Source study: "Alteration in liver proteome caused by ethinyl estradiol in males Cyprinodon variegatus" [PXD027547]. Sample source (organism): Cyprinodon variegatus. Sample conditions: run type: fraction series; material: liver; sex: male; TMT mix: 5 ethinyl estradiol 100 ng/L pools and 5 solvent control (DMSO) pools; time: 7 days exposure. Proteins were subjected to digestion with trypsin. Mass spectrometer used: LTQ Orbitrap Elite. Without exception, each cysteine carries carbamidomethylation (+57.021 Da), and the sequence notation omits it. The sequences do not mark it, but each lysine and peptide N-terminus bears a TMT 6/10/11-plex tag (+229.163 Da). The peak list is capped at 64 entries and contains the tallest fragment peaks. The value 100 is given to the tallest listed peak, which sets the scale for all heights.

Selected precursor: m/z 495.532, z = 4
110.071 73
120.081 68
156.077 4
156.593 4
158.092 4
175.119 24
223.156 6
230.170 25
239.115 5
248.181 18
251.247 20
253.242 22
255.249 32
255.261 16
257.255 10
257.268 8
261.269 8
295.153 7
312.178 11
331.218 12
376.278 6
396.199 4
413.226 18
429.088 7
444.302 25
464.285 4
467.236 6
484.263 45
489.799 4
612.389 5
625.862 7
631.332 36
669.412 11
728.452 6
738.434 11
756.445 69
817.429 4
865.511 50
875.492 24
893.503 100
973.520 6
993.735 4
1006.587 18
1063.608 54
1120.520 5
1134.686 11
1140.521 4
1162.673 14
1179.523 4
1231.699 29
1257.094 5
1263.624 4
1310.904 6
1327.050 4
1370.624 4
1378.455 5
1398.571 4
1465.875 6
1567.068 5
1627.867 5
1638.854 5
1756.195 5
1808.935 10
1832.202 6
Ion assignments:
- b7, 893.503
- immonium H, 110.071
- b6, 756.445
- immonium F, 120.081
- b9, 1063.608
- a7, 865.511
- y4, 484.263
- y5, 631.332
- b11-H2O, 1231.699
- tag ion, 230.170
- b2, 444.302
- y1, 175.119
- b7-H2O, 875.492
- b8, 1006.587
- y3, 413.226
- b10, 1162.673
- b1, 331.218
- b5, 669.412
- a10, 1134.686
- b6-H2O, 738.434
- y2, 312.178
- y2-NH3, 295.153
- y9, 973.520
- a6, 728.452
- y4-NH3, 467.236
- b4, 612.389
- int TH, 239.115
- y7, 817.429
- y2++, 156.593
- y1-NH3, 158.092
- y3-NH3, 396.199
Leading candidate: TLPAGSHIGVSVFATHR 0.99
PTMs: only the fixed ones
Formula: C86[13C]4H144N25[15N]O24
Intensity explained: 75%
Bonds covered: 14 of 16
Protein: aromatase (A0A3Q2D765)
Protein positions: 404-420
Order not fixed by the main ion series: P3-A4, S11-V12